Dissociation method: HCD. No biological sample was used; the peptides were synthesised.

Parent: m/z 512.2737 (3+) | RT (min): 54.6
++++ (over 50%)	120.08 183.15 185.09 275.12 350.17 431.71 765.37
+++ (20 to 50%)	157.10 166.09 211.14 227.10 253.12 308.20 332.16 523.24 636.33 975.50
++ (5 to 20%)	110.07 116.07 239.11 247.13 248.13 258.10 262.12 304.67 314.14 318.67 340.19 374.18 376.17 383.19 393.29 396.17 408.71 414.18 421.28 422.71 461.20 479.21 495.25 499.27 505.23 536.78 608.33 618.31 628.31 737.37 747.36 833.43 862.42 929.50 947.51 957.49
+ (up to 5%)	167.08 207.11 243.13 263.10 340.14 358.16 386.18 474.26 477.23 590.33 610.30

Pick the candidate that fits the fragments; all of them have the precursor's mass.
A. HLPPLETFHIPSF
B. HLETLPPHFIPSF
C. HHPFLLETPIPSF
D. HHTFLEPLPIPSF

Option: D; peptide: HHTFLEPLPIPSF. The number of matched b and y ions is 4 for A, 4 for B, 6 for C and 15 for D.

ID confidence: 99%
Fragment matches: 110.07 immonium H; 120.08 immonium F; 157.10 internal PS-CO; 166.09 y1; 167.08 internal PS-H2O; 183.15 internal PL-CO; 185.09 internal PS; 211.14 internal PL; 227.10 internal EP; 239.11 internal HT; 243.13 internal LE; 247.13 a2; 253.12 y2; 262.12 b4++; 275.12 b2; 308.20 internal PLP; 318.67 b5++; 332.16 y3-H2O; 340.19 internal LEP; 350.17 y3; 358.16 b3-H2O; 374.18 b6-H2O++; 376.17 b3; 383.19 b6++; 386.18 internal HTF; 421.28 internal PLPI; 422.71 b7-H2O++; 431.71 b7++; 495.25 a4; 499.27 internal HTFL; 505.23 b4-H2O; 523.24 b4; 536.78 b9++; 608.33 a5; 618.31 b5-H2O; 636.33 b5; 737.37 a6; 747.36 b6-H2O; 765.37 b6; 862.42 b7; 947.51 a8; 957.49 b8-H2O; 975.50 b8